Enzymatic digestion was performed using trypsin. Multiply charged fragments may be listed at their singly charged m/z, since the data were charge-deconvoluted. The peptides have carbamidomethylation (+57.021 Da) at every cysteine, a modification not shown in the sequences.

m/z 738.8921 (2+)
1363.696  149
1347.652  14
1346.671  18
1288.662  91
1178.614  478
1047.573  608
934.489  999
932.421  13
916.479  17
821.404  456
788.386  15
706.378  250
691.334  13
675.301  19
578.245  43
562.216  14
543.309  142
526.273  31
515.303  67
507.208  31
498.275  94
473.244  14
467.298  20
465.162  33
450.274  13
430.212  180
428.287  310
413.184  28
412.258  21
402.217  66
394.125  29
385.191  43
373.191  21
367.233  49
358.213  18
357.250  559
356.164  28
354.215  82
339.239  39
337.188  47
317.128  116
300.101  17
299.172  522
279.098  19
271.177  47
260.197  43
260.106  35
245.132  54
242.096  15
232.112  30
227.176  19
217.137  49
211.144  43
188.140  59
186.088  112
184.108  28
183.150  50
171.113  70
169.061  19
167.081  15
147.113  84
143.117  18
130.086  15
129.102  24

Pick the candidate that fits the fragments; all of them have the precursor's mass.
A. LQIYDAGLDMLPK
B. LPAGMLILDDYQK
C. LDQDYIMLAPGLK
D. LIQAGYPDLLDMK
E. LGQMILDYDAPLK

Answer E: LGQMILDYDAPLK. b and y ions with a match: 3 for A, 3 for B, 3 for C, 3 for D and 13 for E.

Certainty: 0.99
Ion assignments:
129.102,y1-H2O
130.086,y1-NH3
143.117,a2
147.113,y1
171.113,b2
183.150,int PL-CO
186.088,int GQ
211.144,int PL
217.137,int MI-CO
227.176,int IL
232.112,int QM-CO
245.132,int MI
260.106,int QM
260.197,y2
271.177,a3
279.098,int DY
299.172,b3
317.128,int GQM
339.239,y3-H2O
357.250,y3
358.213,int MIL
373.191,int QMI
394.125,int DYD
402.217,a4
413.184,b4-NH3
428.287,y4
430.212,b4
465.162,int DYDA
473.244,int MILD
507.208,int LDYD
526.273,b5-NH3
543.309,y5
706.378,y6
821.404,y7
916.479,y8-H2O
1047.573,y9
1178.614,y10
1288.662,y11-H2O
1346.671,y12-NH3
1363.696,y12